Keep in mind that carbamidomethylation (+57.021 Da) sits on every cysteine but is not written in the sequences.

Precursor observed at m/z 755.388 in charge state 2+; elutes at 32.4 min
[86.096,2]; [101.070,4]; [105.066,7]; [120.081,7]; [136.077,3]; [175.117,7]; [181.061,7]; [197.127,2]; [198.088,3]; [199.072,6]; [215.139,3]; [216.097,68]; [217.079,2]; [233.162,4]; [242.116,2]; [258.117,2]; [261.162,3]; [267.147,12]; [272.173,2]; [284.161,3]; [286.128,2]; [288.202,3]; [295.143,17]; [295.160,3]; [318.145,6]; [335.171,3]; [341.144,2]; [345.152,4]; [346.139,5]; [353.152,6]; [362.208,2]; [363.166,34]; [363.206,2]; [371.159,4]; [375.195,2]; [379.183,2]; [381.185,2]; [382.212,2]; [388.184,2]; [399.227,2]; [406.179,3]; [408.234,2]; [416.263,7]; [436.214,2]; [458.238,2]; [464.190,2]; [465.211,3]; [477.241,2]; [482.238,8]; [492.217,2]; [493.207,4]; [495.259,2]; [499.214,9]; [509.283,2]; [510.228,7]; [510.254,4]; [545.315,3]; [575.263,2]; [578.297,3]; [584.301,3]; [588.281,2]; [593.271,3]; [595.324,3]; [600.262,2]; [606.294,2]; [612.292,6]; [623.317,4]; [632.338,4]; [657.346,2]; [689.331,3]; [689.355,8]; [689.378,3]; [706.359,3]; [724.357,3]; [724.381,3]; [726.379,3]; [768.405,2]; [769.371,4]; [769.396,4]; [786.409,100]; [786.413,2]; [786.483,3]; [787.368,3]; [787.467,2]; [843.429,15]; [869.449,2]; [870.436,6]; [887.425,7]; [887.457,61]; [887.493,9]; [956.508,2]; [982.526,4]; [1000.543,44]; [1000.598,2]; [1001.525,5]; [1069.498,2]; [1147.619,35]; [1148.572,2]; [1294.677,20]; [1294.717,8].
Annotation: L/I immonium = 86.10 | Q immonium = 101.07 | F immonium = 120.08 | y1 = 175.12 | int IT-H2O = 197.13 | b2-H2O = 198.09 | b2-NH3 = 199.07 | int IT = 215.14 | b2 = 216.10 | int FF-CO = 267.15 | y2 = 288.20 | int FF = 295.14 | a3 = 335.17 | b3-H2O = 345.15 | b3-NH3 = 346.14 | int FIT = 362.21 | b3 = 363.17 | int PGSE = 371.16 | y3-NH3 = 399.23 | y3 = 416.26 | a4 = 482.24 | b4-H2O = 492.22 | b4-NH3 = 493.21 | int PGSEQ = 499.21 | b4 = 510.23 | a5 = 595.32 | b5-NH3 = 606.29 | b5 = 623.32 | y5 = 632.34 | y6 = 689.36 | b6-H2O = 706.36 | b6 = 724.36 | y7-H2O = 768.41 | y7 = 786.41 | y8-H2O = 869.45 | y8-NH3 = 870.44 | y8 = 887.46 | y9-H2O = 982.53 | y9 = 1000.54 | y10 = 1147.62 | y11 = 1294.68
Ranked matches:
- SQFFITPGSEQIR (prob. 99%)
Modified residues: none | Formula: C68H104N18O21 | Intensity explained: 73% | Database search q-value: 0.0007 | Neutral mass: 1508.761 Da | Order not fixed by the main ion series: S1-Q2, S9-E10

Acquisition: Source species: Schistosoma haematobium. Sample conditions: run type: fraction series; strain: Egyptian strain; extract: OFFGEL fraction, trypsin digest; fraction: 9. The protease used was trypsin. Recorded on TripleTOF 5600.